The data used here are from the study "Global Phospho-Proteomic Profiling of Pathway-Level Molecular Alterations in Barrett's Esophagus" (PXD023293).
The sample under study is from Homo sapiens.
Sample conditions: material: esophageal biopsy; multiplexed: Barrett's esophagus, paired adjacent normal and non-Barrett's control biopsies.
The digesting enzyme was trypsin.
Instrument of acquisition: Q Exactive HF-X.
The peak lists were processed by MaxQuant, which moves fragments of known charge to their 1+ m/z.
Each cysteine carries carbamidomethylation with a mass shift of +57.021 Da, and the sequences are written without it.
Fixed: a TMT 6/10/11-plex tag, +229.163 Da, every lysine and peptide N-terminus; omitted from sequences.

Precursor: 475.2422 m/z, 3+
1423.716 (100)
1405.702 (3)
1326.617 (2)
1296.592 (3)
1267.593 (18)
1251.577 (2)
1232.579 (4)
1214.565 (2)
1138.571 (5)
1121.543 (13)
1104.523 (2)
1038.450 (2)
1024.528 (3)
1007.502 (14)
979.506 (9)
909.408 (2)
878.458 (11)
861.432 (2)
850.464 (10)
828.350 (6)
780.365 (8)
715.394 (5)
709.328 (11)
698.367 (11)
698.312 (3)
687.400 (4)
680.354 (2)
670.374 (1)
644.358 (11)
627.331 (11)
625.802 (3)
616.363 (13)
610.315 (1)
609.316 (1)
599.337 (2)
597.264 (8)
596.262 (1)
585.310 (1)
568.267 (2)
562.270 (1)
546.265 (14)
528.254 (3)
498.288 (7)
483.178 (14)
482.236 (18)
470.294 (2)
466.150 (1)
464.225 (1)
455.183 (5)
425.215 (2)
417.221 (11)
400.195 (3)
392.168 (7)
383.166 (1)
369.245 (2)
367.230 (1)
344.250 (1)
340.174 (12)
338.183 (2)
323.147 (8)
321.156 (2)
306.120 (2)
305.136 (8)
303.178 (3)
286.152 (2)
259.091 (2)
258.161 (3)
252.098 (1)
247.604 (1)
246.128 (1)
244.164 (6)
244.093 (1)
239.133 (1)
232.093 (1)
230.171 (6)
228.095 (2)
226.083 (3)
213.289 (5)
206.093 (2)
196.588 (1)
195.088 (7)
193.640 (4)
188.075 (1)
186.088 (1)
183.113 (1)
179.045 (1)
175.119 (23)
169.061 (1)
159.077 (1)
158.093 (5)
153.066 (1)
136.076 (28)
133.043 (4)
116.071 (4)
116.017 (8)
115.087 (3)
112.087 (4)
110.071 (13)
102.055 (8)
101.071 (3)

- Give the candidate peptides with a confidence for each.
  REEAYENQR
Probability correct: 99%
Could also be: none in contention

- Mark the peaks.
  imm Q at 101.071; imm E at 102.055; imm R-NH3 at 112.087; imm Y at 136.076; y1-NH3 at 158.093; y1 at 175.119; b1 2+ at 193.640; cleaved tag at 230.171; b2 2+ at 258.161; y2-NH3 at 286.152; y2 at 303.178; y3-NH3 at 400.195; y3 at 417.221; b2-NH3 at 498.288; y4-H2O at 528.254; y4 at 546.265; a3 at 616.363; b3-NH3 at 627.331; b3 at 644.358; a4 at 687.400; b4-NH3 at 698.367; y5 at 709.328; b4 at 715.394; y6 at 780.365; a5 at 850.464; b5-NH3 at 861.432; b5 at 878.458; y7 at 909.408; a6 at 979.506; b6 at 1007.502; y8 at 1038.450; b7-NH3 at 1104.523; b7 at 1121.543; b8-NH3 at 1232.579; prec at 1423.716

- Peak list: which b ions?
  b1, b2, b3, b4, b5, b6 and b7.

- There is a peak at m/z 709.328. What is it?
  The ion observed at m/z 709.328 is y5. It represents the last 5 residues (YENQR), charge 1+.